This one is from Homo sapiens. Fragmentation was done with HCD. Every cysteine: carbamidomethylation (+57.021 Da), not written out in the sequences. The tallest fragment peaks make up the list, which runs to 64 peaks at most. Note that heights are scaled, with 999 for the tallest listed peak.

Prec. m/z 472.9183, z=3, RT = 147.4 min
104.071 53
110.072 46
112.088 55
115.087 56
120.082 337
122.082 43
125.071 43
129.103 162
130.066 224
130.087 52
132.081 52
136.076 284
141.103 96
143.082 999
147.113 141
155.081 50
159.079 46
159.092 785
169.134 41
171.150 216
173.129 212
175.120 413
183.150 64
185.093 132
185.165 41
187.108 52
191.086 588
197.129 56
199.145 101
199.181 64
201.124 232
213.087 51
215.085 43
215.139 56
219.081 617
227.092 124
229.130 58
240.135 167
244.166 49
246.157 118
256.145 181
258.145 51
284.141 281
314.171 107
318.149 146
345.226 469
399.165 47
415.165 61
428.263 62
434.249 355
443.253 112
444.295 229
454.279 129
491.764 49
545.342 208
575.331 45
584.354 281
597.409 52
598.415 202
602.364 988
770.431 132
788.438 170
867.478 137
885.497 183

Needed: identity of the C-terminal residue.
Arginine [R].

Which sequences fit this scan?
SMVVDPWGTVVAR, probability 0.99

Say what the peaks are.
- imm(R-NH3), 112.088
- internal GT, 159.079
- imm(W), 159.092
- internal VV-CO, 171.150
- internal TV-CO, 173.129
- y1, 175.120
- internal DP-CO, 185.093
- a2, 191.086
- internal VV, 199.145
- internal TV, 201.124
- internal DP, 213.087
- b2, 219.081
- y2-NH3, 229.130
- internal GTV-H2O, 240.135
- y2, 246.157
- internal PW-CO, 256.145
- internal GTV, 258.145
- internal PW, 284.141
- internal VVD, 314.171
- b3, 318.149
- y3, 345.226
- internal DPW, 399.165
- y8-H2O 2+, 434.249
- y8 2+, 443.253
- y4, 444.295
- y9-H2O 2+, 491.764
- y5, 545.342
- y6-H2O, 584.354
- y6, 602.364
- y7-H2O, 770.431
- y7, 788.438
- y8, 885.497

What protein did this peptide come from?
Deaminated glutathione amidase (NIT1, Q86X76), residues 272 to 284.

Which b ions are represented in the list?
b2 and b3.